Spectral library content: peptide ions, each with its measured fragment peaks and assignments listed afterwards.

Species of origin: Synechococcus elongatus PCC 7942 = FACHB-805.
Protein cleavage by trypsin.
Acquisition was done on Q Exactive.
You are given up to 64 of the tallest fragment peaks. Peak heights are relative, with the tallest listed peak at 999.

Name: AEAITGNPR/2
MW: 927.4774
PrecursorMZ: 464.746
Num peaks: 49
101.071 28
102.055 342 imm. E
110.072 186
112.087 43 imm. R-NH3
115.087 45
122.071 108
128.071 16
129.102 41
140.082 31
150.066 62
155.081 175
156.076 36
157.133 219 int. AI-CO
158.092 44 y1-NH3
166.061 27
167.093 117
173.092 754 a2
175.119 133 y1
178.061 97
185.129 53 int. AI
185.165 26
195.088 170
197.128 16 int. IT-H2O
199.108 52
201.087 999 b2
201.123 78
212.139 36
215.139 43 int. IT
227.102 41
229.119 54
235.119 36
255.145 364 y2-NH3
263.105 16
270.119 36
272.124 355 b3
272.171 303 y2
357.213 16
369.187 50 y3-NH3
391.171 37
443.236 290 y4
448.157 21
454.720 32
488.246 51
500.257 49
544.284 753 y5
586.256 31
657.367 261 y6
728.404 508 y7
847.396 28
Probability correct: 99%

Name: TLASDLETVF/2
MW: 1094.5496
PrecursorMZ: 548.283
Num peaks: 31
101.071 74
102.055 74 imm. E
103.055 56
111.916 21
120.081 999 imm. F
166.086 528 y1
173.128 107 int. TV-CO
187.144 497 a2
195.077 36
197.129 40 b2-H2O
201.123 118 int. TV
213.087 58
215.139 271 b2
229.118 38 int. DL
243.134 66 int. LE
256.092 44 int. ASD-H2O
265.154 51 y2
274.103 73 int. ASD
286.176 54 b3
316.150 36 int. SDL
326.170 50
387.188 63 int. LASD
447.670 30
452.213 50
470.224 90 b5-H2O
488.234 93 b5
522.301 42
528.228 49
601.320 35 b6
695.419 30
724.360 61
Probability correct: 99%

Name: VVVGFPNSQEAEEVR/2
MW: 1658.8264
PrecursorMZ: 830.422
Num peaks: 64
101.071 52 imm. Q
120.081 342 imm. F
129.066 25
129.102 76 int. VG-CO
136.076 124
147.076 45
157.097 58 int. VG
158.092 38 y1-NH3
167.081 30
171.149 486 a2
173.128 39
175.119 170 y1
177.102 47 int. GF-CO
184.108 38 int. PN-CO
199.144 553 b2
201.123 46
205.097 51 int. GF
211.144 36
212.103 94 int. PN
216.098 39 int. SQ
221.092 49
240.134 37
253.190 27
256.166 125 int. VVG
257.124 58
258.108 33 int. QE
259.144 35
273.196 77
274.187 165 y2
276.155 41
276.170 58
284.160 26
298.212 54 b3
299.134 51 int. PNS
301.191 128
303.214 41
304.165 214 int. VGF
308.124 36
327.238 36 a4
355.234 142 b4
358.213 47
375.239 117
400.258 34
403.232 202 y3
457.278 27
474.306 30
506.246 26
529.308 36
532.271 33 y4
556.235 25 int. PNSQE
571.262 70 y10-NH3 2+
579.773 202 y10 2+
603.308 121 y5
732.350 79 y6
816.457 56
860.409 58 y7
947.440 123 y8
1002.538 49
1061.485 125 y9
1141.510 52 y10-NH3
1158.538 999 y10
1305.606 65 y11
1362.629 236 y12
1461.694 118 y13
Probability correct: 99%

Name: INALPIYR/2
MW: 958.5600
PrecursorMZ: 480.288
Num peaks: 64
102.055 39
103.055 24
110.072 27
112.087 36 imm. R-NH3
115.087 25
116.071 33
120.081 435
129.102 32
136.076 100 imm. Y
141.066 34
141.102 64
147.113 30
155.118 33
157.133 41
158.092 155 y1-NH3
173.128 94
175.119 347 y1
183.113 176
183.149 203 int. LP-CO
186.087 109 int. NA
187.144 23
197.129 74
200.139 61 a2
201.123 29
206.092 57
211.108 138 b2-NH3
211.144 170 int. LP
215.139 159
216.098 22
228.134 791 b2
243.134 22
254.150 217
267.149 31
271.176 28 a3
272.160 25
274.663 60 y4 2+
278.150 46
281.161 48 b3-H2O
282.145 66 b3-NH3
282.181 26 int. ALP
288.203 22
299.171 469 b3
312.155 22
321.156 184 y2-NH3
331.125 25
333.192 40
338.182 80 y2
367.234 132
374.207 57 int. PIY
389.250 67
434.239 34 y3-NH3
451.266 29 y3
488.287 24
500.283 24
518.294 131
531.292 178 y4-NH3
548.319 999 y4
631.378 40
661.403 172 y5
663.309 23
718.408 161
732.440 423 y6
829.453 33 y7-NH3
846.482 347 y7
Probability correct: 99%

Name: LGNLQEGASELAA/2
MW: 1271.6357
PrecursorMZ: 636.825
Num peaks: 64
101.071 151 imm. Q
102.055 527 imm. E
110.072 119
120.081 223
133.061 132
136.076 178
157.133 257
161.092 999 y2
171.113 231 b2
172.071 106
173.128 111
175.119 118
185.128 371
189.087 117
197.128 81
198.087 109
199.071 460
199.180 97
200.139 102
201.123 174
212.103 140
215.139 131
217.082 471
227.175 108
228.134 123
240.134 156
242.150 251
243.134 89
254.150 231
258.108 176 int. EGA
267.133 88
272.160 200
285.155 596 b3
309.118 116
315.129 128 int. QEG
325.223 195
327.130 109
330.166 125 int. SEL
341.182 82
353.217 125
369.141 104
370.244 155 a4
396.188 174
398.239 207 b4
413.213 86 int. GNLQ
448.003 78
456.172 107
509.272 250 b5-NH3
525.230 135
526.298 150 b5
614.301 122
653.287 56
655.342 173 b6
670.315 87
695.336 94 b7-NH3
765.381 93 b8-H2O
766.370 194 b8-NH3
783.395 114 b8
845.449 183
852.417 146 b9-H2O
964.434 111
981.462 205 b10-H2O
982.453 264 b10-NH3
999.472 204 b10
Probability correct: 99%